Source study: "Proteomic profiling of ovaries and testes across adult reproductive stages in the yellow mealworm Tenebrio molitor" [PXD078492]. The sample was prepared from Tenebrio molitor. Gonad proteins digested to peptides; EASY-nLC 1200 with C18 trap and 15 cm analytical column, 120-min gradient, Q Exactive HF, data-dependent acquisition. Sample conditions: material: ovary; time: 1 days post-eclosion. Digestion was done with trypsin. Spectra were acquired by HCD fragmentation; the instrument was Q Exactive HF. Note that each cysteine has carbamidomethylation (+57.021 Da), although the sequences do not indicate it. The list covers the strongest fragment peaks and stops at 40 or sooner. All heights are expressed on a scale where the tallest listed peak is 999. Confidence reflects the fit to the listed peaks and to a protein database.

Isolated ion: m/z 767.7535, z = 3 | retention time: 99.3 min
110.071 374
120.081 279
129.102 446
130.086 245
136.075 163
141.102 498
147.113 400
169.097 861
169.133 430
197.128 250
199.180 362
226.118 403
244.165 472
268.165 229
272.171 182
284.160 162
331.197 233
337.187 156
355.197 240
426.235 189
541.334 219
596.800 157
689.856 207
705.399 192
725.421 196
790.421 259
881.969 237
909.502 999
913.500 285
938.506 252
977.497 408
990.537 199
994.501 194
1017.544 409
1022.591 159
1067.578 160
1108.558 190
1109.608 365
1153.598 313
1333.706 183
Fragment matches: 147.113: y1; 244.165: y2; 331.197: y3; 541.334: y5; 725.421: y7; 909.502: y9; 1022.591: y10; 1333.706: y13; 881.969: y18++; 938.506: y19++; 1017.544: y21++; 169.097: b2; 268.165: b3; 355.197: b4; 426.235: b5; 129.102: y1-H2O; 130.086: y1-NH3; 337.187: b4-H2O; 141.102: a2; 169.133: int(PV-CO); 197.128: int(PV); 284.160: int(PVS); 110.071: H immonium
Best candidate: APVSAISSALASHSLPSPSPLSPK
Match probability: 99%
Other candidates: none
Calculated monoisotopic mass: 2300.2376 Da
Matched intensity: 64%
Backbone bonds with an ion: 13 of 23
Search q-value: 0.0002
Source protein: LIM zinc-binding domain-containing protein (GEV33_005119, A0A8J6LFU2)
Location: 260-283
Taxon: Tenebrio molitor
Observed mass: 2300.239 Da